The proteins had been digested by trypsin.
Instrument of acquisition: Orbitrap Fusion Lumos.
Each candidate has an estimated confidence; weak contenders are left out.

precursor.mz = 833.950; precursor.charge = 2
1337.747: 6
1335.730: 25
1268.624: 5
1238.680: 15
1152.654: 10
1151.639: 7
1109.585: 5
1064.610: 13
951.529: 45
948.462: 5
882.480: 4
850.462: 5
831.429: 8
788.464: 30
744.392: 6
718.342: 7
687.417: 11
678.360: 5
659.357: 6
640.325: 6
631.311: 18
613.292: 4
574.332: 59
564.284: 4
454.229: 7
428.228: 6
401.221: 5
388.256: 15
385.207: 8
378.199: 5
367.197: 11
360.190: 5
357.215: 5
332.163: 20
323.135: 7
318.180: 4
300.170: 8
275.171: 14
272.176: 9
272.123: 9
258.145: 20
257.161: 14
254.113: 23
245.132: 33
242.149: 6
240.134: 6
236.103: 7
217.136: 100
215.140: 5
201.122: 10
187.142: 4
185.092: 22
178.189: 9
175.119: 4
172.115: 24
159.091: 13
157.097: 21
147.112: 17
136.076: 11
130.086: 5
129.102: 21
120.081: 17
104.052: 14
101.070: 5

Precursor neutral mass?
M = (m/z − 1.00728) × 2 = 1665.885 Da.

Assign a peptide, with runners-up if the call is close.
1. MLSPSSLYTIWLQK (confident)

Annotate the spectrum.
y1	147.112
y2	275.171
y3	388.256
y4	574.332
y5	687.417
y6	788.464
y7	951.529
y8	1064.610
y9	1151.639
y10	1238.680
y11	1335.730
b2	245.132
b3	332.163
y1-18	129.102
y1-17	130.086
y2-18	257.161
y2-17	258.145
y11-18^2	659.357
a2	217.136
internal SP-28	157.097
internal SP	185.092
internal TI-28	187.142
internal LS	201.122
internal TI	215.140
internal LQ	242.149
internal SPS-18	254.113
internal SPS	272.123
internal IW-28	272.176
internal IW	300.170
internal LYT-18	360.190
internal LYT	378.199
internal LSPS	385.207
internal WLQ	428.228
internal YTIW	564.284
Imm-Q	101.070
Imm-M	104.052
Imm-Y	136.076
Imm-W	159.091

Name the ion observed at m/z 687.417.
Identity of m/z 687.417: y5 - the last 5 residues (IWLQK), charge 1+.

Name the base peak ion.
Ion: a2. m/z: 217.136. Corresponds to the first 2 residues (ML), charge 1+, minus CO.

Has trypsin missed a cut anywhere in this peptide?
No missed cleavages.

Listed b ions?
b2 and b3.